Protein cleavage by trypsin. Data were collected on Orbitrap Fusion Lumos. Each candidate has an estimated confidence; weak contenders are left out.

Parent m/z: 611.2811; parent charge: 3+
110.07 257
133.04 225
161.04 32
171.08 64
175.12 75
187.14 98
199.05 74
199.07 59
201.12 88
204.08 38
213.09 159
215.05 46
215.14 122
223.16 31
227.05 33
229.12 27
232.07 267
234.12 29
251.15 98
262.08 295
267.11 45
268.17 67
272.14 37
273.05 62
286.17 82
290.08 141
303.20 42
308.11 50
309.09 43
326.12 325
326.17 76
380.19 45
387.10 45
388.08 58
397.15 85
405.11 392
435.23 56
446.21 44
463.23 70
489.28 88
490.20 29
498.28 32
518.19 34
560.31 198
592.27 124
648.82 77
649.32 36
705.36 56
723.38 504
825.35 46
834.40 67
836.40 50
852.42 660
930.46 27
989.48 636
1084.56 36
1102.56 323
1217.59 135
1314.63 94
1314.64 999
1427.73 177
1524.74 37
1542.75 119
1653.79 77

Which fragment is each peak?
y1 +R 175.12; y4 +SIN 489.28; y5 +A 560.31; y6 +Y 723.38; y7 +E 852.42; y8 +H 989.48; y9 +L 1102.56; y10 +D 1217.59; y11 +P 1314.64; y12 +L 1427.73; y13 +D 1542.75; y14++ +E 836.40; b2 +C(+57.02)E 290.08; b3 +D 405.11; b4 +L 518.19; y2-NH3 272.14; y7-H2O 834.40; y9-H2O 1084.56; y11-H2O++ 648.82; y11-NH3++ 649.32; y13-H2O 1524.74; y14-H2O 1653.79; b3-H2O 387.10; b7-H2O 825.35; a1 133.04; a2 262.08; internal SI 201.12; internal PD 213.09; internal LH-CO 223.16; internal DL 229.12; internal LH 251.15; internal HE 267.11; internal DLP 326.17; internal LHE 380.19; internal PDLH 463.23; internal PDLHE 592.27; imm(H) 110.07

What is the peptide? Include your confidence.
C(+57.02)EDLPDLHEYASINR
Confidence: 0.99
Other possibilities: n/a

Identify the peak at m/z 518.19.
The peak at m/z 518.19 belongs to b4, i.e. the first 4 residues (CEDL), charge 1+.

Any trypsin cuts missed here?
No missed cleavages.

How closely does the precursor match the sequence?
The calculated m/z equals 611.2808; accordingly, the error equals +0.4 ppm.